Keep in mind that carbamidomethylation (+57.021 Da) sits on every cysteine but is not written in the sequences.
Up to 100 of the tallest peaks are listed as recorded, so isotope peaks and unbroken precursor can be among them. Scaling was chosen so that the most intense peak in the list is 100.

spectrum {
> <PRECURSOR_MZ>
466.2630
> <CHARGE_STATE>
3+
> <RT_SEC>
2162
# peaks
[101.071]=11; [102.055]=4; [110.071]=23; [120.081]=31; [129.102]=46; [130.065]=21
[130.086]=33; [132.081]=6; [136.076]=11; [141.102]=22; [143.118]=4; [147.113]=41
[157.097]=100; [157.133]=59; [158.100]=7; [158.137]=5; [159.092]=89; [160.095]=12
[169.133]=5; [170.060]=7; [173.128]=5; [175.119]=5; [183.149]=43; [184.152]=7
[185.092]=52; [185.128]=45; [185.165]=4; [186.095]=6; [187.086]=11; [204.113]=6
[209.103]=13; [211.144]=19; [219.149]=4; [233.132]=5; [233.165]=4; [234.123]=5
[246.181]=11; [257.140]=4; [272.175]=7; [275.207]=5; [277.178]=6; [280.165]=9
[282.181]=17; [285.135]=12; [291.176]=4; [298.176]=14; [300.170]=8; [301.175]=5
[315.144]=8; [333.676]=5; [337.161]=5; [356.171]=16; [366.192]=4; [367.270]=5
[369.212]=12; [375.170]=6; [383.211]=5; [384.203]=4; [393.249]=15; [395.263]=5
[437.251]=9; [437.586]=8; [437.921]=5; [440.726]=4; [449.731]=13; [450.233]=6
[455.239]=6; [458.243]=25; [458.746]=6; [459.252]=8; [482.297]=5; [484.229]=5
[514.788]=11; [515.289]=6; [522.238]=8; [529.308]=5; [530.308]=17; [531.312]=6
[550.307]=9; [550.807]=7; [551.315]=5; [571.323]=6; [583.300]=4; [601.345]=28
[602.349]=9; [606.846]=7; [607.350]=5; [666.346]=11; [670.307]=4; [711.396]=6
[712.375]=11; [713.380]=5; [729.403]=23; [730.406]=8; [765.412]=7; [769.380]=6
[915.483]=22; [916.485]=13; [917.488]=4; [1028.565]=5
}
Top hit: SPLALWQAHFVK, firm
Formula: C68H101N17O15; Monoisotopic mass: 1395.7663 Da; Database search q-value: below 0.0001; Species: Aliivibrio salmonicida; Measured neutral mass: 1395.767 Da; Residues whose order the peaks leave open: none
Ion assignments: 147.113 y(1), 246.181 y(2), 393.249 y(3), 530.308 y(4), 601.345 y(5), 729.403 y(6), 915.483 y(7), 458.243 y(7)^2, 1028.565 y(8), 514.788 y(8)^2, 550.307 y(9)^2, 606.846 y(10)^2, 437.251 y(11)^3, 185.092 b(2), 298.176 b(3), 369.212 b(4), 482.297 b(5), 129.102 y(1)-H2O, 130.086 y(1)-NH3, 712.375 y(6)-NH3, 449.731 y(7)-NH3^2, 280.165 b(3)-H2O, 157.097 a(2), 157.133 int LA-CO, 183.149 int PL-CO, 185.128 int LA, 209.103 int AH, 211.144 int PL, 257.140 int HF-CO, 272.175 int LW-CO, 282.181 int PLA, 285.135 int HF, 300.170 int LW, 315.144 int WQ, 337.161 int QAH, 356.171 int AHF, 384.203 int HFV, 395.263 int PLAL, 455.239 int AHFV, 484.229 int QAHF, 101.071 immonium Q, 110.071 immonium H, 120.081 immonium F, 159.092 immonium W, 158.100 a(2) isotope, 158.137 int LA-CO isotope, 160.095 immonium W isotope, 184.152 int PL-CO isotope, 186.095 b(2) isotope, 437.586 y(11)^3 isotope, 437.921 y(11)^3 2nd isotope, 450.233 y(7)-NH3^2 isotope, 458.746 y(7)^2 isotope, 515.289 y(8)^2 isotope, 531.312 y(4) isotope, 550.807 y(9)^2 isotope, 602.349 y(5) isotope, 607.350 y(10)^2 isotope, 713.380 y(6)-NH3 isotope, 730.406 y(6) isotope, 916.485 y(7) isotope, 917.488 y(7) 2nd isotope
Likely interfering peptide: M[Oxidation]INFLVDEFKK [z=3] - 275.207 y(2), 375.170 b(3), 522.238 b(4), 551.315 y(4), 666.346 y(5), 765.412 y(6)

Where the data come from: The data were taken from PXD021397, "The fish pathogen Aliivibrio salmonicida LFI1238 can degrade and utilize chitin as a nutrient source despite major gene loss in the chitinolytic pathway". The origin of the sample is Aliivibrio salmonicida LFI1238. Experimental condition: strain: LFI1238; medium: minimal medium with 1% beta-chitin as sole carbon source; time: mid-exponential phase. The protein sample was treated with trypsin for digestion. For these measurements the instrument was Q Exactive and fragmentation was done by HCD.